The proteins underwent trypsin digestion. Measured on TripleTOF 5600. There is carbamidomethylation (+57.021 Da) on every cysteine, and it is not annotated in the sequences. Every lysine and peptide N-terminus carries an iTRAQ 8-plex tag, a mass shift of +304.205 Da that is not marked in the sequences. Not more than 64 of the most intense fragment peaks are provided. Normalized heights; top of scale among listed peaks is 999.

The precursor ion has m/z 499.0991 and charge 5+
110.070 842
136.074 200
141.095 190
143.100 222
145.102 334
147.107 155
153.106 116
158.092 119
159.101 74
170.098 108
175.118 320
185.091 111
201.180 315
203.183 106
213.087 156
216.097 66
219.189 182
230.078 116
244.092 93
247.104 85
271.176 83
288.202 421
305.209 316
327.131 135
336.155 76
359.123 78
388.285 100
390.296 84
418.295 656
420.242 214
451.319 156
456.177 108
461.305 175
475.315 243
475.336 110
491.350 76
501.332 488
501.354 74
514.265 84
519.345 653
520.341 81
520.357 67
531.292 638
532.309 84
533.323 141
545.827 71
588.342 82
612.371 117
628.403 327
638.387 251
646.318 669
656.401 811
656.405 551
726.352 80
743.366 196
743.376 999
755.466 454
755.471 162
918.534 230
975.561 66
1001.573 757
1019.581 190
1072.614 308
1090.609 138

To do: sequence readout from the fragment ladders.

The precursor, m/z 499.0991 with charge state 5+, has neutral mass 2490.459 Da.

The y series is read from the C-terminus and starts from water plus a proton (19.018):
y1 175.118: +156.100 = R
y2 288.202: +113.084 = L/I
y4 531.292: +243.090 = possibly D + Q, or E + N, or G + W
y5 646.318: +115.026 = D
y6 743.366: +97.048 = P
Subtracting the last y ion from MH+: 1748.10 = an unresolved gap

b ladder as read from the N-terminus, with a proton (1.007) as the base:
b1 418.295: +417.288 = L/I with the terminal +304.21
b2 519.345: +101.050 = T
b3 656.405: +137.060 = H
b4 755.471: +99.066 = V
b5 918.534: +163.063 = Y
b6 1019.581: +101.047 = T
b7 1090.609: +71.028 = A

Between the cleavages of b 1090.609 and y 743.366, by the precursor mass: 658.50 = an unresolved gap

Sequence with mass gaps: LTHVYTA<gap 658.50>PD<gap 243.090>LR. L stands for leucine or isoleucine, which have the same mass.

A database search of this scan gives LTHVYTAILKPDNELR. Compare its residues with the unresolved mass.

ILK(itraq8) accounts for the 658.50 gap (calc. 658.468).
NE accounts for the 243.090 gap (calc. 243.086).
Whole peptide: calculated 2490.442 Da, measured 2490.459.

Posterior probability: 99%
Peak annotations:
110.07 → Imm-H
136.07 → Imm-Y
158.09 → y1-NH3
175.12 → y1
185.09 → int PD-CO
213.09 → int PD
216.10 → int NE-CO
230.08 → int DN
244.09 → int NE
271.18 → y2-NH3
288.20 → y2
327.13 → int PDN
336.16 → int YTA
390.30 → a1
418.30 → b1
491.35 → a2
501.33 → b2-H2O
514.27 → y4-NH3
519.35 → b2
531.29 → y4
588.34 → y7 2+
628.40 → a3
638.39 → b3-H2O
646.32 → y5
656.41 → b3
726.35 → y6-NH3
743.37 → y6
755.47 → b4
918.53 → b5
1001.57 → b6-H2O
1019.58 → b6
1072.61 → b7-H2O
1090.61 → b7